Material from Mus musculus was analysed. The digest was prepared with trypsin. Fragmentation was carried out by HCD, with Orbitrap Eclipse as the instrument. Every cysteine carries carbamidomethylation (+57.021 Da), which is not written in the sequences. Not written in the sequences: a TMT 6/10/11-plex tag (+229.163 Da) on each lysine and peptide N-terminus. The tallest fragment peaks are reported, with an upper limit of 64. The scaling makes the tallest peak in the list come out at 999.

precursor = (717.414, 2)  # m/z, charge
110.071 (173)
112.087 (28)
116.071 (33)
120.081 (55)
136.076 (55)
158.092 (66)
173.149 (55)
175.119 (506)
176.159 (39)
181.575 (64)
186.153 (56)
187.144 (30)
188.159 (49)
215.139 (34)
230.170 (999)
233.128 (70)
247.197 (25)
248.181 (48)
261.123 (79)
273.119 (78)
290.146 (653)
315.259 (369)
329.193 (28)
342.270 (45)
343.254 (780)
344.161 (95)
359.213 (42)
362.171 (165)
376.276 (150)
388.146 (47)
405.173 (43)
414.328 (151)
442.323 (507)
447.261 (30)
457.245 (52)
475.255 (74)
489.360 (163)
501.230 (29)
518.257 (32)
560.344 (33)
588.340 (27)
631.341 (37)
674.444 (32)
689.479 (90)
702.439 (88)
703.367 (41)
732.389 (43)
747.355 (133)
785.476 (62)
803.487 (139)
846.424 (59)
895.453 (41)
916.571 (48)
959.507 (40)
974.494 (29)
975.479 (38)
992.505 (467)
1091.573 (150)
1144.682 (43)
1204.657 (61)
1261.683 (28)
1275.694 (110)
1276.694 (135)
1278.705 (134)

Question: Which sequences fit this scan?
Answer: LVPYTLLDDR
Posterior probability: 0.99
Not ruled out: -

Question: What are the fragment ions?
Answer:
112.087 → imm R-NH3
136.076 → imm Y
158.092 → y1-NH3
175.119 → y1
187.144 → int. TL-CO
215.139 → int. TL
230.170 → intact tag
233.128 → int. PY-CO
261.123 → int. PY
273.119 → y2-NH3
290.146 → y2
315.259 → a1
343.254 → b1
344.161 → int. PYT-H2O
362.171 → int. PYT
388.146 → y3-NH3
405.173 → y3
414.328 → a2
442.323 → b2
475.255 → int. PYTL
501.230 → y4-NH3
518.257 → y4
588.340 → int. PYTLL
631.341 → y5
674.444 → a4
702.439 → b4
703.367 → int. PYTLLD
732.389 → y6
785.476 → b5-H2O
803.487 → b5
895.453 → y7
916.571 → b6
974.494 → y8-H2O
975.479 → y8-NH3
992.505 → y8
1091.573 → y9
1144.682 → b8

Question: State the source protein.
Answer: Ryanodine receptor 2 (Ryr2, E9Q401), residues 1032 to 1041.

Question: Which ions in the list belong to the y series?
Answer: y1, y2, y3, y4, y5, y6, y7, y8 and y9.

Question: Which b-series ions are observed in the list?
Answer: b1, b2, b4, b5, b6 and b8.